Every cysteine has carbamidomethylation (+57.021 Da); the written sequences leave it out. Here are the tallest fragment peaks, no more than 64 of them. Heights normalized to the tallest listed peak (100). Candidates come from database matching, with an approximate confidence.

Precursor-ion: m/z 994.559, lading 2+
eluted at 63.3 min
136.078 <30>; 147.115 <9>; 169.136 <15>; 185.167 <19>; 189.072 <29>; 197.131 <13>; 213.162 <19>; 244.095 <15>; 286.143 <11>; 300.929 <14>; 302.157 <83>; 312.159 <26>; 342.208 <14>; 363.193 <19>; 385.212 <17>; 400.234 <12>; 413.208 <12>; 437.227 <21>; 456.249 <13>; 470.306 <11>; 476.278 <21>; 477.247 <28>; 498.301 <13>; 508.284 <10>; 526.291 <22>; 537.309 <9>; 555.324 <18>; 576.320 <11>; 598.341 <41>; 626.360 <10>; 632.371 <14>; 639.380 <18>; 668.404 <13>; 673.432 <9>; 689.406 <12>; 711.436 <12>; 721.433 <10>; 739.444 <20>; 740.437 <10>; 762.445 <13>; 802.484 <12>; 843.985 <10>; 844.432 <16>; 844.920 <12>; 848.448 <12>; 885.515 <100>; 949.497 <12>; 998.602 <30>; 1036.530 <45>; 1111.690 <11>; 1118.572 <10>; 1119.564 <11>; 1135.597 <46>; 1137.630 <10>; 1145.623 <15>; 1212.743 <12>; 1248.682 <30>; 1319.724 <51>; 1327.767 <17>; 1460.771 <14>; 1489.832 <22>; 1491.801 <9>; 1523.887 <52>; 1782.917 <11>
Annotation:
y1: 147.115
y6: 673.432
y8: 885.515
y9: 998.602
y10: 1111.690
y11: 1212.743
y12: 1327.767
y14: 1523.887
y14(2+): 762.445
y15(2+): 843.985
b2: 189.072
b3: 302.157
int PVD: 312.159
int PVDT: 413.208
int PVDTL: 526.291
int PVDTLI: 639.380
imm(Y): 136.078
Top candidate: MGLYPVDTLIPDQITLAK
Est. probability: 0.99
Modified residues: none
Share of listed intensity explained: 38%
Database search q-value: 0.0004
Source protein: GntR family transcriptional regulator (RAK27_00780, A0AAW9JU21)
Position in protein: 17-34
Measured neutral mass: 1987.103 Da
Order not fixed by the main ion series: M1-G2, P5-V6, P11-D12, Q13-A17
Probable second peptide in the scan: DAGLTASDIDEVILVGGSTR, 2+, precursor 995.02. Ions: b3 244.095, y5 477.247, y6 576.320, y7 689.406, y8 802.484, y14 1460.771

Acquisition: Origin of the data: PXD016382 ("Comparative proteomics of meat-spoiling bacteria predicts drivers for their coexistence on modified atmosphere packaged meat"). Conditions of this sample: material: bacterial cells; medium: meat simulation medium; time: exponential growth phase. Digestion enzyme: trypsin. Precursors were fragmented using HCD; instrument: Q Exactive HF-X.